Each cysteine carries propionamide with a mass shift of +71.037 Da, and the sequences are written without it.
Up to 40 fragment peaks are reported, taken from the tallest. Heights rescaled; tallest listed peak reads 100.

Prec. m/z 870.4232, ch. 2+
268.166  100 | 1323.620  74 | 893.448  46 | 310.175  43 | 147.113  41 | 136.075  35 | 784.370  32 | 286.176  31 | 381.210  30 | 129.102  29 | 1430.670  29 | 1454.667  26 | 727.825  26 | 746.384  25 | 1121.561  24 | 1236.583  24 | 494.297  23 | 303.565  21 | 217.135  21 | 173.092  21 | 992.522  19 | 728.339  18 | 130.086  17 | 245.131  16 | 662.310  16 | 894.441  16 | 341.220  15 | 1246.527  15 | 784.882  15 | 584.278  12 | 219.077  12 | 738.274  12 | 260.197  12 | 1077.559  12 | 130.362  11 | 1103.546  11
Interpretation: ATLMSDEVFHDIAYK
Posterior probability: 0.99
Modified residues: none
Intensity explained: 84%
Cleavages seen: 12 of 14
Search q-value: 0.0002
Source protein: Electrogenic sodium bicarbonate cotransporter 1 (SLC4A4, Q9GL77)
Position in protein: 345-359
Species: Bos taurus
Observed mass: 1738.832 Da
Cleavage: one end was not made by the enzyme
Assigned peaks: 129.102 -> y1-18; 130.086 -> y1-17; 136.075 -> Imm-Y; 147.113 -> y1; 173.092 -> b2; 217.135 -> internal-LM-28; 219.077 -> internal-MS; 245.131 -> internal-LM; 268.166 -> b3-18; 286.176 -> b3; 310.175 -> y2; 381.210 -> y3; 494.297 -> y4; 662.310 -> y11^2; 727.825 -> y12^2; 746.384 -> y6; 784.370 -> y13^2; 893.448 -> y7; 992.522 -> y8; 1103.546 -> y9-18; 1121.561 -> y9; 1236.583 -> y10; 1246.527 -> b11; 1323.620 -> y11; 1430.670 -> b13; 1454.667 -> y12

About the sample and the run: Sample organism: Bos taurus. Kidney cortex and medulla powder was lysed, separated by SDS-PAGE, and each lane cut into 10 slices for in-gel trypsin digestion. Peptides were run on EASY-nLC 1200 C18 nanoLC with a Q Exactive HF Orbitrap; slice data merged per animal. Sample details: strain: German Holstein; material: kidney cortex and medulla; medium: total mixed ration, 15% crude protein. The protein sample was treated with trypsin for digestion. The data come from Q Exactive HF.